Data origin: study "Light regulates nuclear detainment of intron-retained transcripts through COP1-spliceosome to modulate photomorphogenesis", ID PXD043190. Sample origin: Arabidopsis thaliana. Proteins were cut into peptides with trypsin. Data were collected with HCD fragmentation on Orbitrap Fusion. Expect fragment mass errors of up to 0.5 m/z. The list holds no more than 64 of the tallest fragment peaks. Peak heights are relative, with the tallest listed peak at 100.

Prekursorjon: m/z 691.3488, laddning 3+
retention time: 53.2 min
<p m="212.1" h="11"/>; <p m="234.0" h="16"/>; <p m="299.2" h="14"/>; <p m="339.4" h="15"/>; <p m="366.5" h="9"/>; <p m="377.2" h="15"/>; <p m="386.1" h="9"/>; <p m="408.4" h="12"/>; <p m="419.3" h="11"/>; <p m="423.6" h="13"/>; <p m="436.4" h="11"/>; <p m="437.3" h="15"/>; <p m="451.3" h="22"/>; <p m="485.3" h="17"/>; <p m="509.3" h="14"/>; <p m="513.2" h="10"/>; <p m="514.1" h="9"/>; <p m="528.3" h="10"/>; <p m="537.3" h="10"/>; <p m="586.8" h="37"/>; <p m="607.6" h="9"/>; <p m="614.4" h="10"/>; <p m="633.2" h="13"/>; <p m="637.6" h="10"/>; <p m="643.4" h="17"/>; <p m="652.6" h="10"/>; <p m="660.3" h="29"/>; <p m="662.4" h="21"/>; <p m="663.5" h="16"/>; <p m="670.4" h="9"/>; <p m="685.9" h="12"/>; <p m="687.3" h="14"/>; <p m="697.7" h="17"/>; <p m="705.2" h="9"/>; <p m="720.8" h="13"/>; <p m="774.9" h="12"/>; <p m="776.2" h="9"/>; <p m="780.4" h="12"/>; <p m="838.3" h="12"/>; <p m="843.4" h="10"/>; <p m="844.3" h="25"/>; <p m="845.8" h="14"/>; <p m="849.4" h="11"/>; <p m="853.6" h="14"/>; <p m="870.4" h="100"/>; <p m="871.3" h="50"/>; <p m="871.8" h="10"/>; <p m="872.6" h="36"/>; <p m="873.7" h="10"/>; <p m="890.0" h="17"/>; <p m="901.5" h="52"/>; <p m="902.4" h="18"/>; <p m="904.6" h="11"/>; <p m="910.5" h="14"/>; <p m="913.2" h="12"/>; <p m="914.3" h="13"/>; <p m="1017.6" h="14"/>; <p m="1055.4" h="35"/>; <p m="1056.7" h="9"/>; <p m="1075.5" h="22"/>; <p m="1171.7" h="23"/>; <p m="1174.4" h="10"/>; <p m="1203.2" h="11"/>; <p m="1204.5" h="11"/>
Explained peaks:
y8: 870.4
b11: 901.5
y8+i: 871.3
y11²⁺: 586.8
b13: 1055.4
y6: 660.3
b10: 844.3
y11: 1171.7
b11²⁺: 451.3
b11+i: 902.4
y13²⁺ or y6-NH3: 643.4
y2: 234.0
y9: 1017.6
y9²⁺: 509.3
b7: 633.2
y4: 419.3
b13²⁺: 528.3
y19²⁺: 871.8
y18²⁺: 843.4
Rank 1: RSSGGMGGPGGPGFPLQIGQSK
Probability correct: 0.99
Backbone bonds with an ion: 10 of 21 | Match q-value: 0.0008 | Observed mass: 2071.025 Da | Residues whose order the peaks leave open: R1-S3, G5-G7, G8-G10, P12-G13, P15-L16, Q17-I18, G19-Q20, S21-K22